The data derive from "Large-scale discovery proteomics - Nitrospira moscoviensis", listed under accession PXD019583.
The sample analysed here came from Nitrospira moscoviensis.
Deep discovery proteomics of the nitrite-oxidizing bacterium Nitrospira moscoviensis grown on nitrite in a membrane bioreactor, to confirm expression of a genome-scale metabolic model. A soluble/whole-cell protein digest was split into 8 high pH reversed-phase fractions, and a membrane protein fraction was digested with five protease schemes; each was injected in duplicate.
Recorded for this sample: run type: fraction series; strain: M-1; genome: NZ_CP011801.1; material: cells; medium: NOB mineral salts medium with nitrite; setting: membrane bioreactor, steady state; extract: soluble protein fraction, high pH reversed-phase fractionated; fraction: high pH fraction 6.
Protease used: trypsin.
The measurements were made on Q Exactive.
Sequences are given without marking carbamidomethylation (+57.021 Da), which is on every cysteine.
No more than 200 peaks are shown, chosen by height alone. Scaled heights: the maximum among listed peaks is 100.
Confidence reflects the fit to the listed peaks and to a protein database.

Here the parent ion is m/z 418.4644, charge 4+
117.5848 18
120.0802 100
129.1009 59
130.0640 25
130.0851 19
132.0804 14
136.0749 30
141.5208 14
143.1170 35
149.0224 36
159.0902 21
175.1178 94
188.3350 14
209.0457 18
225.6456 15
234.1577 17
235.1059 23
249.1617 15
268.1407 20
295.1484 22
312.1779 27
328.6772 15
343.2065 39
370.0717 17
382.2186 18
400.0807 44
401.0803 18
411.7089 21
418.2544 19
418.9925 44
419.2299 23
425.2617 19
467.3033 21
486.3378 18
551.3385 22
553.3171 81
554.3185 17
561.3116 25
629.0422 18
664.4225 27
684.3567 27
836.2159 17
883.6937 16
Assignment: QRPITEDFMGALHR
Assignment confidence: 90%
Modified residues: none | Calculated monoisotopic mass: 1669.8359 Da | Precursor mass error: -4.4 ppm | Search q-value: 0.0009 | Protein: Lipoprotein (NITMOv2_0841, A0A0K2G8H7) | Residues: 201-214 | Measured neutral mass: 1669.828 Da | Order not fixed by the main ion series: Q1-P3, I4-F8, G10-A11
Fragment matches: 120.0802 -> immonium F, 175.1178 -> y1+, 553.3171 -> y5+, 312.1779 -> y2+, 684.3567 -> y6+, 295.1484 -> y2-NH3+, 411.7089 -> b7-H2O++, 268.1407 -> b2-NH3+, 425.2617 -> y3+, 382.2186 -> b3+, 554.3185 -> y5+ isotope